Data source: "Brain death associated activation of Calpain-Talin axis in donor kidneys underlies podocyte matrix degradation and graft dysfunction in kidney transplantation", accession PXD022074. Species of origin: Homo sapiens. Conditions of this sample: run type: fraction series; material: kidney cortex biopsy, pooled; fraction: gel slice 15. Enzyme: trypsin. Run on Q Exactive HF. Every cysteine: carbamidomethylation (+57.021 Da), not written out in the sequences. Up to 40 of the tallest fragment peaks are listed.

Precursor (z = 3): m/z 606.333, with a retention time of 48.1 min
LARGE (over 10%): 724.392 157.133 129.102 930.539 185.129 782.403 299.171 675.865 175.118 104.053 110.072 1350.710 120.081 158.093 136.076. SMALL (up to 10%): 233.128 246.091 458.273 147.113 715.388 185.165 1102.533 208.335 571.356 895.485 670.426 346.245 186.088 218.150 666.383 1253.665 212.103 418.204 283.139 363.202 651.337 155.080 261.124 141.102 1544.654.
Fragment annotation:
120.081: immonium F
129.102: y_1-H2O
147.113: y_1
155.080: PG internal
157.133: a_2
158.093: NA-CO internal
185.129: b_2
186.088: NA internal
218.150: y_2
283.139: NAP internal
299.171: b_3
346.245: y_3
675.865: y_13^2+
715.388: y_14-H2O^2+
724.392: y_14^2+
782.403: y_7
895.485: y_8
1253.665: y_12
1350.710: y_13
Top hit: ALNAPPGTSLISFSDKAK
Match probability: 99%
Other contenders: none close
Bonds covered: 10 of 17
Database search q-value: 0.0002
Species: Homo sapiens
Measured neutral mass: 1815.977 Da
Order taken from the database: A1-L2, G7-L10, S12-D15
Apparently also in the isolation window: MNLGVGAYRDDNGKPYVLPSVR [z=4] - y_1 175.118, b_2 246.091, y_4 458.273, y_5 571.356, y_6 670.426, y_8 930.539